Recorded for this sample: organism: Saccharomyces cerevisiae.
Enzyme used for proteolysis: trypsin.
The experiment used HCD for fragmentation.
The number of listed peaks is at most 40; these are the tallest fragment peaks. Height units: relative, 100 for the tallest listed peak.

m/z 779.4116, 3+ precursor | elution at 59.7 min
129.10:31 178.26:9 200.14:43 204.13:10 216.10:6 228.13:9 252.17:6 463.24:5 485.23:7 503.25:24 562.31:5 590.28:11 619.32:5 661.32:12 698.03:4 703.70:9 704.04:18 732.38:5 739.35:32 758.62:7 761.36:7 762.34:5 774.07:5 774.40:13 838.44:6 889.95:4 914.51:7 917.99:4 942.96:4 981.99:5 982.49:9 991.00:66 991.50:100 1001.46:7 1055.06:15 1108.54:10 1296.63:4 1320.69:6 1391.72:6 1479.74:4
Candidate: NIKPGTRPVAQGEDVIASPSDGK (strong)
Mods: none
Theoretical neutral mass: 2335.2132 Da
Order not fixed by the main ion series: N1-I2, P4-D14, P19-D21, G22-K23
Peak identities: y(1)-H2O at 129.10, a(2) at 200.14, y(2) at 204.13, b(2) at 228.13, y(5)-H2O at 485.23, y(5) at 503.25, y(6) at 590.28, y(7) at 661.32, y(21)+++ at 703.70, y(21)+++ isotope at 704.04, b(14)++ at 732.38, y(8) at 774.40, y(20)-H2O++ at 981.99, y(20)-NH3++ at 982.49, y(20)++ at 991.00, y(20)++ isotope at 991.50, y(21)++ at 1055.06